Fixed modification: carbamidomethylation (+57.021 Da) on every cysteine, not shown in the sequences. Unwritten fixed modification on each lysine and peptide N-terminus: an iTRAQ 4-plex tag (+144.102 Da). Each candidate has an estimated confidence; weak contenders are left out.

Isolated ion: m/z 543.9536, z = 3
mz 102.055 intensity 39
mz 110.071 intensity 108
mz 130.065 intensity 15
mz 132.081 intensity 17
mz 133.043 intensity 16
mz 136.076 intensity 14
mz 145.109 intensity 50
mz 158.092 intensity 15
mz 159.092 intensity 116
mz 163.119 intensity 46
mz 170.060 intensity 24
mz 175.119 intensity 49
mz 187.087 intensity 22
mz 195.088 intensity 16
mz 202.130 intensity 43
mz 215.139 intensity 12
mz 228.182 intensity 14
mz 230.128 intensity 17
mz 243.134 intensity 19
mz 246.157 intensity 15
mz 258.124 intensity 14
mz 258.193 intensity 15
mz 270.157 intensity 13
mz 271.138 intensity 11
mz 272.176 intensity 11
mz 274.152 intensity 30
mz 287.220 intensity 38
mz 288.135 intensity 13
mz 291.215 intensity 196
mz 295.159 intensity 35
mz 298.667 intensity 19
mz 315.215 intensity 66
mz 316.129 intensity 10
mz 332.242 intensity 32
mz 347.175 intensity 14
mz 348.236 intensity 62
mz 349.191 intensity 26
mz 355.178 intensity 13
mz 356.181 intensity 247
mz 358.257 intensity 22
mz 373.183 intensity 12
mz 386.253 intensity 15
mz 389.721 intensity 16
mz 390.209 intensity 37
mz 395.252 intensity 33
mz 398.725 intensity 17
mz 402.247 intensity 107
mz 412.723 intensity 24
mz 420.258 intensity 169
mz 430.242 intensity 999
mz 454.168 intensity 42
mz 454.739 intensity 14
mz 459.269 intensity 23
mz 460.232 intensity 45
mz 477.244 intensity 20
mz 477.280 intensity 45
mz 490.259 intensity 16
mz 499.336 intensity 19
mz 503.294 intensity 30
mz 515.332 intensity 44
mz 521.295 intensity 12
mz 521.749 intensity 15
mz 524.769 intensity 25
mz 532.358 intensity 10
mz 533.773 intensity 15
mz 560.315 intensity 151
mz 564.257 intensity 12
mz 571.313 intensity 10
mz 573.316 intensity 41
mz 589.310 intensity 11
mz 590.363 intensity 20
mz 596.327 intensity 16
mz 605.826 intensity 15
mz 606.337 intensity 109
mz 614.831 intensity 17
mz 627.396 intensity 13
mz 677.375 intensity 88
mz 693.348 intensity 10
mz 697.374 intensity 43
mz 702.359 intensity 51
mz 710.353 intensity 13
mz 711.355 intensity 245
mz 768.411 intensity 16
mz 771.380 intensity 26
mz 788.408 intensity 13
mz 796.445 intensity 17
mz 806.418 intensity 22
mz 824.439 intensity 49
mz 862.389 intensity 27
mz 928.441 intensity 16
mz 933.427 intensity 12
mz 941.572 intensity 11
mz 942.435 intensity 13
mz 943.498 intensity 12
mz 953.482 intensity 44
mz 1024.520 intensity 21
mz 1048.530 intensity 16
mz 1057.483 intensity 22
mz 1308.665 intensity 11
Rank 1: LHGSGDLEAWEK, almost certain
Mods: only the fixed ones
Precursor mass error: -0.8 ppm
Matched intensity: 41%
Backbone bonds with an ion: 10 of 11
Protein match: Cytosol aminopeptidase (Lap3, Q9CPY7)
Residues: 177-188
Species: Mus musculus
Marked peaks: 291.215 y1, 420.258 y2, 606.337 y3, 677.375 y4, 806.418 y5, 258.193 b1, 395.252 b2, 270.157 b4++, 596.327 b5, 298.667 b5++, 711.355 b6, 356.181 b6++, 824.439 b7, 412.723 b7++, 953.482 b8, 477.244 b8++, 1024.520 b9, 402.247 y2-H2O, 589.310 y3-NH3, 295.159 y3-NH3++, 788.408 y5-H2O, 521.295 b4-H2O, 693.348 b6-H2O, 347.175 b6-H2O++, 796.445 a7, 102.055 E immonium, 110.071 H immonium, 159.092 W immonium, 145.109 whole tag

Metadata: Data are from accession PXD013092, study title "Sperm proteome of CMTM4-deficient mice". Species sampled: Mus musculus. Sample conditions: material: sperm; itraq mix: Cmtm4 knockout and wild type. The protease here was trypsin. The mass spectrometer was Q Exactive.